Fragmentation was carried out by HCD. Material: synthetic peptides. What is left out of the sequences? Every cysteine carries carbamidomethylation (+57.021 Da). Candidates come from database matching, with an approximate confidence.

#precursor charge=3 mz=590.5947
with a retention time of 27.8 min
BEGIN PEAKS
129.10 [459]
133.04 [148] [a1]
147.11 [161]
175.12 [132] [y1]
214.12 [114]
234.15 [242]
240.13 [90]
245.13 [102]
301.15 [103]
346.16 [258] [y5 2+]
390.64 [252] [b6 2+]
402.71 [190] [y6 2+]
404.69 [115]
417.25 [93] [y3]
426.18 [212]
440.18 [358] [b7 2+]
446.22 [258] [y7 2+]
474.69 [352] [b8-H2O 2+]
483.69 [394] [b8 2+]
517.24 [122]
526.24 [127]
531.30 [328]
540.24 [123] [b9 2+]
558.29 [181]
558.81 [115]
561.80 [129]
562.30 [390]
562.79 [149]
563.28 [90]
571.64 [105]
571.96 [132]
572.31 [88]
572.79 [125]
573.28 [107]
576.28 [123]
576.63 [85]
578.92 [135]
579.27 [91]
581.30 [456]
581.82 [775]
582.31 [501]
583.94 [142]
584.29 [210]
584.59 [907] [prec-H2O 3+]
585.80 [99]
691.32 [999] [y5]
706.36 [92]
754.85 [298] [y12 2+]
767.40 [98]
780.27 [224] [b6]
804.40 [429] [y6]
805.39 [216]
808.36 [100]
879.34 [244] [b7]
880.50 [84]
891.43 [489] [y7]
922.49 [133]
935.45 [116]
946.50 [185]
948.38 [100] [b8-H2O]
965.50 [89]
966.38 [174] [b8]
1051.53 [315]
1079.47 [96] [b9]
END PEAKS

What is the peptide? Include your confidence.
CTCRSDVSLCNLER, confident

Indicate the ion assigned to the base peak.
The peak at m/z 691.32 comes from y5, that is, the last 5 residues (CNLER), charge 1+.

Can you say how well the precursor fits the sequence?
The calculated m/z is 590.5958, so the error is -1.8 ppm.

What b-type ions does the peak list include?
b6, b7, b8 and b9.

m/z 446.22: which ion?
The annotation at m/z 446.22 is y7 2+, which stands for the last 7 residues (SLCNLER), charge 2+.